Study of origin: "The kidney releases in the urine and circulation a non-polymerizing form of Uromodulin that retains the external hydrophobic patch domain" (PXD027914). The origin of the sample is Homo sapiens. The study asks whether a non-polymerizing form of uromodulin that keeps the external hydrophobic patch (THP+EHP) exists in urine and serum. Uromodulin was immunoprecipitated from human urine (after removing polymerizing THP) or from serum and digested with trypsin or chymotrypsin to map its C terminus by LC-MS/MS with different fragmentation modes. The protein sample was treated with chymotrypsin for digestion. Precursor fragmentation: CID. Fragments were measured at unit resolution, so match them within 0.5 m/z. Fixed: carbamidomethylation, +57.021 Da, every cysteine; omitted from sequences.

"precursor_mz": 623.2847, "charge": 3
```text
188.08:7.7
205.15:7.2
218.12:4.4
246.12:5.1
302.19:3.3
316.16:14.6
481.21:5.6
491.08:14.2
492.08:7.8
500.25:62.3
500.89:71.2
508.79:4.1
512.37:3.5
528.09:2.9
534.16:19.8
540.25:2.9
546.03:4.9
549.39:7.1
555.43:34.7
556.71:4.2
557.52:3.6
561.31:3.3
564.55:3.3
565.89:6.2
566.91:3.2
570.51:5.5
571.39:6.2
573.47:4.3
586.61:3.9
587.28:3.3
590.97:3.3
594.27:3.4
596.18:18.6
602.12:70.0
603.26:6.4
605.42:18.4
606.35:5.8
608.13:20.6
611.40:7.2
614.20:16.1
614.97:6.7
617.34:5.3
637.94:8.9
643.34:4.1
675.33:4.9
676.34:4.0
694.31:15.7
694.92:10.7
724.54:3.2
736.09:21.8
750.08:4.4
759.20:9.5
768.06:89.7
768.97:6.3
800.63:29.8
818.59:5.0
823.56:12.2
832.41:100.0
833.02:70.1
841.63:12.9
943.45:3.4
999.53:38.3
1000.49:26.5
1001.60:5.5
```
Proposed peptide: SERKEEEKEELM(+15.99)EW
Confidence: 0.99
Modified residues: oxidation on M12 | Calculated monoisotopic mass: 1866.8306 Da | Precursor error: +0.9 ppm | Share of listed intensity explained: 32% | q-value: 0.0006 | Protein match: Carboxypeptidase E (CPE, P16870) | Residues: 453-466 | Organism: Homo sapiens | Residues whose order the peaks leave open: S1-E6
Peaks accounted for:
```text
188.08:7.7 = none
205.15:7.2 = y1
218.12:4.4 = none
246.12:5.1 = none
302.19:3.3 = none
316.16:14.6 = y2-H2O or b5 2+
481.21:5.6 = y3
491.08:14.2 = y7 2+
492.08:7.8 = none
500.25:62.3 = none
500.89:71.2 = none
508.79:4.1 = b8 2+
512.37:3.5 = none
528.09:2.9 = none
534.16:19.8 = none
540.25:2.9 = none
546.03:4.9 = none
549.39:7.1 = none
555.43:34.7 = y8 2+
556.71:4.2 = none
557.52:3.6 = none
561.31:3.3 = none
564.55:3.3 = none
565.89:6.2 = none
566.91:3.2 = none
570.51:5.5 = none
571.39:6.2 = none
573.47:4.3 = b9 2+
586.61:3.9 = none
587.28:3.3 = none
590.97:3.3 = none
594.27:3.4 = y4
596.18:18.6 = none
602.12:70.0 = none
603.26:6.4 = none
605.42:18.4 = none
606.35:5.8 = none
608.13:20.6 = none
611.40:7.2 = none
614.20:16.1 = none
614.97:6.7 = none
617.34:5.3 = none
637.94:8.9 = b10 2+
643.34:4.1 = none
675.33:4.9 = none
676.34:4.0 = none
694.31:15.7 = b11 2+
694.92:10.7 = none
724.54:3.2 = none
736.09:21.8 = none
750.08:4.4 = none
759.20:9.5 = b6 or b12-H2O 2+
768.06:89.7 = b12 2+
768.97:6.3 = none
800.63:29.8 = none
818.59:5.0 = none
823.56:12.2 = b13-H2O 2+
832.41:100.0 = b13 2+
833.02:70.1 = none
841.63:12.9 = none
943.45:3.4 = none
999.53:38.3 = none
1000.49:26.5 = none
1001.60:5.5 = none
```